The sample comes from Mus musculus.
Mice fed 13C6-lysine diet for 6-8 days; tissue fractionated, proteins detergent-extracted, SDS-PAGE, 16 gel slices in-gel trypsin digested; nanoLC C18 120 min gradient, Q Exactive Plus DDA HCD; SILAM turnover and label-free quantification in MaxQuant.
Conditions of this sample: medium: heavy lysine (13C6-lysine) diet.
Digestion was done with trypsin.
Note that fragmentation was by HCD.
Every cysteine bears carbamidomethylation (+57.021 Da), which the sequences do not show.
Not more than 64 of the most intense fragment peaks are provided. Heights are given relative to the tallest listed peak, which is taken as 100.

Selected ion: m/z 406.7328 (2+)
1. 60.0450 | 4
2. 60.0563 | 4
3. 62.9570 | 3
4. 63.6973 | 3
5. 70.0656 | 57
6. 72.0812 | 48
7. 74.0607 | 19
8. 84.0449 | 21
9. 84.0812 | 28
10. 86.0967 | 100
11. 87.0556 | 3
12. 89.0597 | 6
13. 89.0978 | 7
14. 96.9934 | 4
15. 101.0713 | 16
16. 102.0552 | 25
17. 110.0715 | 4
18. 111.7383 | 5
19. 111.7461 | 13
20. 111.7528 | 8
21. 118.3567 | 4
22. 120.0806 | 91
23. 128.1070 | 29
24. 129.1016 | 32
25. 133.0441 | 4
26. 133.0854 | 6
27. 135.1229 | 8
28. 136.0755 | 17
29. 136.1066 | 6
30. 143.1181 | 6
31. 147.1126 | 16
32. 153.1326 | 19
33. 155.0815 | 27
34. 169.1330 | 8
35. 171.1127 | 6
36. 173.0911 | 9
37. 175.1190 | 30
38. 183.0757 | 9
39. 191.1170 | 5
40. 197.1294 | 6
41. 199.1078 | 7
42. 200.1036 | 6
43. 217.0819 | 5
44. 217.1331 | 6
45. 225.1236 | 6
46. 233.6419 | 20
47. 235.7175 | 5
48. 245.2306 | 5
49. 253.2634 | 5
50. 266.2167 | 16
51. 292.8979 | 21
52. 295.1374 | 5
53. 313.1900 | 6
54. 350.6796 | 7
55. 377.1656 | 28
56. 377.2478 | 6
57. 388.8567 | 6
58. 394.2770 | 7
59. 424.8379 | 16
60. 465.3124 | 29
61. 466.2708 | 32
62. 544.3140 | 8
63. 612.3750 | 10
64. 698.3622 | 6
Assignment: EAFAQIK(+6.02) (90%)
Explained intensity: 38%
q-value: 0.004
Source protein: VPS10 domain-containing receptor SorCS3 (Sorcs3, Q8VI51)
Order not shown by the fragments: E1-A2
Marked peaks:
1. 60.0450 | 4 = unknown
2. 60.0563 | 4 = unknown
3. 62.9570 | 3 = unknown
4. 63.6973 | 3 = unknown
5. 70.0656 | 57 = unknown
6. 72.0812 | 48 = unknown
7. 74.0607 | 19 = unknown
8. 84.0449 | 21 = Imm-E-H2O
9. 84.0812 | 28 = unknown
10. 86.0967 | 100 = Imm-L/I
11. 87.0556 | 3 = unknown
12. 89.0597 | 6 = unknown
13. 89.0978 | 7 = unknown
14. 96.9934 | 4 = unknown
15. 101.0713 | 16 = Imm-Q
16. 102.0552 | 25 = a1+
17. 110.0715 | 4 = unknown
18. 111.7383 | 5 = unknown
19. 111.7461 | 13 = unknown
20. 111.7528 | 8 = unknown
21. 118.3567 | 4 = unknown
22. 120.0806 | 91 = Imm-F
23. 128.1070 | 29 = unknown
24. 129.1016 | 32 = unknown
25. 133.0441 | 4 = unknown
26. 133.0854 | 6 = unknown
27. 135.1229 | 8 = y1-H2O+
28. 136.0755 | 17 = unknown
29. 136.1066 | 6 = y1-NH3+
30. 143.1181 | 6 = unknown
31. 147.1126 | 16 = unknown
32. 153.1326 | 19 = y1+
33. 155.0815 | 27 = unknown
34. 169.1330 | 8 = unknown
35. 171.1127 | 6 = unknown
36. 173.0911 | 9 = a2+
37. 175.1190 | 30 = unknown
38. 183.0757 | 9 = b2-H2O+
39. 191.1170 | 5 = unknown
40. 197.1294 | 6 = unknown
41. 199.1078 | 7 = unknown
42. 200.1036 | 6 = unknown
43. 217.0819 | 5 = unknown
44. 217.1331 | 6 = unknown
45. 225.1236 | 6 = unknown
46. 233.6419 | 20 = unknown
47. 235.7175 | 5 = unknown
48. 245.2306 | 5 = unknown
49. 253.2634 | 5 = unknown
50. 266.2167 | 16 = y2+
51. 292.8979 | 21 = unknown
52. 295.1374 | 5 = unknown
53. 313.1900 | 6 = unknown
54. 350.6796 | 7 = unknown
55. 377.1656 | 28 = unknown
56. 377.2478 | 6 = y3-NH3+
57. 388.8567 | 6 = unknown
58. 394.2770 | 7 = y3+
59. 424.8379 | 16 = unknown
60. 465.3124 | 29 = y4+
61. 466.2708 | 32 = unknown
62. 544.3140 | 8 = unknown
63. 612.3750 | 10 = y5+
64. 698.3622 | 6 = unknown